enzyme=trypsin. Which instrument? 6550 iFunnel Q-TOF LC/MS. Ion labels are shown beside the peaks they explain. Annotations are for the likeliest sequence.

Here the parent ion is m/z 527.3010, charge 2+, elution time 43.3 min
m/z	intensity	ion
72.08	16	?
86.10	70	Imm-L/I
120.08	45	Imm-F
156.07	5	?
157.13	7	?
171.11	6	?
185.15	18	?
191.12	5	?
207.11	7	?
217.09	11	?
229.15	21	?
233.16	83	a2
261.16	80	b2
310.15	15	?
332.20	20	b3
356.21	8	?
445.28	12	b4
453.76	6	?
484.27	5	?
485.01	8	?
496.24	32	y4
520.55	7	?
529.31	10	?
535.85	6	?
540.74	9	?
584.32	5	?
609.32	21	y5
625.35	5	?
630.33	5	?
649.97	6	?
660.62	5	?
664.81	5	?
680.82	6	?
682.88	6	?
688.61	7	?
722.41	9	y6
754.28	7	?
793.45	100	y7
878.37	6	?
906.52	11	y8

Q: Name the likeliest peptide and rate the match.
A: FLALLGEYK
Est. probability: 99%

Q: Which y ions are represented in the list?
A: y4, y5, y6, y7 and y8.

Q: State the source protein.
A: Protein HflK (hflK, G4T2J8), residues 303 to 311.

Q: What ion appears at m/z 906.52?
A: The annotation at m/z 906.52 is y8, which stands for the last 8 residues (LALLGEYK), charge 1+.